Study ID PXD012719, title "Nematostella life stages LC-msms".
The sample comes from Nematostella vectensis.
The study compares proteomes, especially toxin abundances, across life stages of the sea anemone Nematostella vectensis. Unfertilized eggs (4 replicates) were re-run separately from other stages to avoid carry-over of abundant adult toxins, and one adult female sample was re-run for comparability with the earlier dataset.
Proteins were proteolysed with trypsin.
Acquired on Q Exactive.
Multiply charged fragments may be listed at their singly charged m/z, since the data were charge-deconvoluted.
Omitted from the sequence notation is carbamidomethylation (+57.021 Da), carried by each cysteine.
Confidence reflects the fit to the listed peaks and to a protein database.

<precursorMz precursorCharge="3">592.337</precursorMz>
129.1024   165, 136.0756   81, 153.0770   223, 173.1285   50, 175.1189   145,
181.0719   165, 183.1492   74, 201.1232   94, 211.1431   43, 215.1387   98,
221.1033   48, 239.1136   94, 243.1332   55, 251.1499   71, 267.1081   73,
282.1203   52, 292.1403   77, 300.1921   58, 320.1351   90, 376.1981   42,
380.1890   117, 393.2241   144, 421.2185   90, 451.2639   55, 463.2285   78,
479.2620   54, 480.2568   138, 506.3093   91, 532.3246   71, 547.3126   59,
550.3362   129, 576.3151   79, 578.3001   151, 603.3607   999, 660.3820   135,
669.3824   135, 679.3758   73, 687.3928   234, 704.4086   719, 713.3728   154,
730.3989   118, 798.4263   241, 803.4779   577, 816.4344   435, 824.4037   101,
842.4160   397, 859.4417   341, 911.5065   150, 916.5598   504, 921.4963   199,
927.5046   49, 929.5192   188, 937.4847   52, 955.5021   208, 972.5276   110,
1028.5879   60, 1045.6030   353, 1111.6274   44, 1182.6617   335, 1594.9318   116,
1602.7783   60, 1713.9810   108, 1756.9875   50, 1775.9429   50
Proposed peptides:
  (+43.01)-HTVVLHELVTPIFAR (prob. 0.80)
  other (prob. 0.20)
Measured neutral mass: 1773.989 Da
Annotation:
153.0770 a1
173.1285 internal TV-CO
175.1189 y1
181.0719 b1
183.1492 internal PI-CO
201.1232 internal TV
211.1431 internal PI
215.1387 internal EL-CO
239.1136 internal HE-CO
243.1332 internal EL
251.1499 internal LH
267.1081 internal HE
282.1203 b2
300.1921 internal TVV
376.1981 y3-NH3
393.2241 y3
421.2185 b7-H2O++
479.2620 internal VLHE
480.2568 b4
506.3093 y4
603.3607 y5
704.4086 y6
730.3989 b6
803.4779 y7
859.4417 b7
916.5598 y8
972.5276 b8
1045.6030 y9
1182.6617 y10
1594.9318 y14